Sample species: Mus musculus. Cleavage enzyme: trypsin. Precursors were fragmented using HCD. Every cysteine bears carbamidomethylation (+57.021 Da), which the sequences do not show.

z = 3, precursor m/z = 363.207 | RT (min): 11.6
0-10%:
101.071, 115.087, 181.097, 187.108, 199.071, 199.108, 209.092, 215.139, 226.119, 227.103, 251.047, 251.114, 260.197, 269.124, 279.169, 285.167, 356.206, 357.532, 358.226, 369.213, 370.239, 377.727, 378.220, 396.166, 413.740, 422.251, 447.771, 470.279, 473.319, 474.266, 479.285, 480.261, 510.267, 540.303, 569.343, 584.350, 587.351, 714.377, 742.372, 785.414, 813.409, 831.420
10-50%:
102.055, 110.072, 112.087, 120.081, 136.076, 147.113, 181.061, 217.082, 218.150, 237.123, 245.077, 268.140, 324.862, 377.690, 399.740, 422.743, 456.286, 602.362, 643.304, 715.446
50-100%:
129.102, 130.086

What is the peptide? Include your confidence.
KDELERVAK
Estimated probability: 99%

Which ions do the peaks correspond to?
{"102.055": "immonium E", "112.087": "immonium R-17", "129.102": "y1-18", "130.086": "y1-17", "147.113": "y1", "218.150": "y2", "226.119": "b2-18", "227.103": "b2-17", "357.532": "p-17^3", "358.226": "y6^2", "377.690": "b6-17^2", "413.740": "y7-18^2", "422.743": "y7^2", "473.319": "y4", "480.261": "y8^2", "584.350": "y5-18", "602.362": "y5", "715.446": "y6"}

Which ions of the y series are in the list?
y1, y2, y4, y5, y6, y7 and y8.

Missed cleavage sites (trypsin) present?
Yes; the enzyme missed 2, after K1 and R6.

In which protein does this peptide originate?
Small ribosomal subunit protein uS7 (Rps5, P97461), residues 193 to 201.

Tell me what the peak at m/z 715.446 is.
For m/z 715.446, the assignment is y6: the last 6 residues (LERVAK), charge 1+.